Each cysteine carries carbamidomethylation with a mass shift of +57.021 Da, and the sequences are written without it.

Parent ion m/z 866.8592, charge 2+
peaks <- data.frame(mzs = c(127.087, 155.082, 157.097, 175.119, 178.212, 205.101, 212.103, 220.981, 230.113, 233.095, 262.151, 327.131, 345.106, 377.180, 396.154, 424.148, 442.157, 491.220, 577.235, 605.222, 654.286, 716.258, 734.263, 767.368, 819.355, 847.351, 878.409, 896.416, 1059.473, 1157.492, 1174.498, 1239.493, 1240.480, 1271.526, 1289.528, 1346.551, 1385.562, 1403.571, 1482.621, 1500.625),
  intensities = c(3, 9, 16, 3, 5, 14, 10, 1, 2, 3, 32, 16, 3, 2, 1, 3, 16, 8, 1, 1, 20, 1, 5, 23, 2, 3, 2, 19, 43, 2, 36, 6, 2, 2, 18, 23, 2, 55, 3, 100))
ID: TMPGGN(+0.98)DYELYNDSR (99%)
Modifications: deamidation on N6
Elemental formula: C72H105N19O29S
Mass error: -0.5 ppm
Backbone bonds with an ion: 13 of 14
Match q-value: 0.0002
Protein: Phosphomannomutase (LOC113508098, A0A7E5X131)
Protein's organism: Trichoplusia ni
Observed mass: 1731.704 Da
Order not shown by the fragments: T1-M2
Fragment matches:
| m/z | ion |
|---|---|
| 127.087 | internal PG-CO |
| 155.082 | internal PG |
| 175.119 | y1 |
| 205.101 | a2 |
| 212.103 | internal PGG |
| 233.095 | b2 |
| 262.151 | y2 |
| 327.131 | internal PGGN(+0.98) |
| 345.106 | internal GGN(+0.98)D |
| 377.180 | y3 |
| 442.157 | internal PGGN(+0.98)D |
| 491.220 | y4 |
| 605.222 | internal PGGN(+0.98)DY |
| 654.286 | y5 |
| 767.368 | y6 |
| 878.409 | y7-H2O |
| 896.416 | y7 |
| 1059.473 | y8 |
| 1174.498 | y9 |
| 1271.526 | y10-H2O |
| 1289.528 | y10 |
| 1346.551 | y11 |
| 1385.562 | y12-H2O |
| 1403.571 | y12 |
| 1482.621 | y13-H2O |
| 1500.625 | y13 |

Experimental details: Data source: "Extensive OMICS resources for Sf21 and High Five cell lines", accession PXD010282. Species listed for the study: Spodoptera frugiperda and Trichoplusia ni. Sample conditions: strain: High Five; material: cells; extract: tryptic peptides, high pH reversed-phase prefractionated; method: MaxQuant Andromeda peak list, HCD FTMS. Digestion was done with trypsin. These are deconvoluted peaks, so an ion of higher charge, the precursor included, can appear at its 1+ m/z.